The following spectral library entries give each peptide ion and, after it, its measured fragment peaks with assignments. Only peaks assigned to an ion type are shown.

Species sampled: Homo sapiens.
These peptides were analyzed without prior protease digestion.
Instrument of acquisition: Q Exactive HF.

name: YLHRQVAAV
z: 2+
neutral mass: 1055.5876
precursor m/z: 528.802
84.04, 6 <immonium Q-NH3>
86.10, 27 <immonium L/I>
101.07, 6 <immonium Q>
110.07, 20 <immonium H>
118.09, 27 <y1>
136.08, 100 <immonium Y>
189.12, 18 <y2>
249.16, 31 <a2>
277.16, 6 <b2>
390.73, 8 <y7 2+>
414.21, 4 <b3>
434.74, 43 <b7 2+>
521.29, 5 <internal HRQV>
570.32, 7 <b4>
643.39, 10 <y6>
698.37, 60 <b5>
780.45, 56 <y7>
797.44, 64 <b6>
840.48, 11 <a7>
868.48, 24 <b7>
893.53, 6 <y8>
Assignment confidence: confident

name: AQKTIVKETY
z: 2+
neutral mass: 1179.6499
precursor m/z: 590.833
84.05, 17 <immonium E-H2O>
84.08, 81 <immonium K-NH3>
86.10, 85 <immonium L/I>
102.06, 19 <immonium E>
136.08, 71 <immonium Y>
182.08, 74 <y1>
200.10, 100 <b2>
283.13, 65 <y2>
314.21, 13 <internal TIV>
429.25, 21 <b4>
500.30, 24 <b9 2+>
540.27, 30 <y4>
582.32, 17 <precursor-NH3 2+>
639.34, 25 <y5>
853.47, 34 <y7>
981.57, 56 <y8>
Assignment confidence: confident